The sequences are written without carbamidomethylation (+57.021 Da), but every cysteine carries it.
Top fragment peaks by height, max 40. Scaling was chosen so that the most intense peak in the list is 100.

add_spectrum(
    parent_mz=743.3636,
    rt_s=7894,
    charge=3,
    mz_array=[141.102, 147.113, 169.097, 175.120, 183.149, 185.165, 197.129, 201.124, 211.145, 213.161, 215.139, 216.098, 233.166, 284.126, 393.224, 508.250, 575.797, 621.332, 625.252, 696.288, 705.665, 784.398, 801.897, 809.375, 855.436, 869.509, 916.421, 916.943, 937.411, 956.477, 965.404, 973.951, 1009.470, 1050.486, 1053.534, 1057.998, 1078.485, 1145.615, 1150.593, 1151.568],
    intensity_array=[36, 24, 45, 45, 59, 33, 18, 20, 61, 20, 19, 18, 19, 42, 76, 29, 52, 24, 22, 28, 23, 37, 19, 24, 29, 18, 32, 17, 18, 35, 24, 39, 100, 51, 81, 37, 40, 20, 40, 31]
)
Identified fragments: 141.10 internal PA-CO, 169.10 internal PA, 175.12 y1, 183.15 a2, 211.15 b2, 284.13 internal PAD, 393.22 y3, 508.25 y4, 575.80 y10++, 621.33 y5, 705.67 y19+++, 784.40 y6, 855.44 y7, 956.48 y8, 973.95 y17++, 1009.47 y18++, 1050.49 a10, 1053.53 y9, 1058.00 y19++, 1078.49 b10, 1150.59 y10
Likeliest peptide: LPADTEVVCAPPTAYIDFAR with a sodium ion in place of a proton (+21.982 Da) (unlocalised)
Conf.: good

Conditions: Species of origin: Rattus norvegicus. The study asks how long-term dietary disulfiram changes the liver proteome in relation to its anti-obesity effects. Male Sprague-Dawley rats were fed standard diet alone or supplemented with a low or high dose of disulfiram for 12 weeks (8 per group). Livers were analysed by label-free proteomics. For digestion, trypsin was used. Instrument and fragmentation method: Q Exactive, HCD.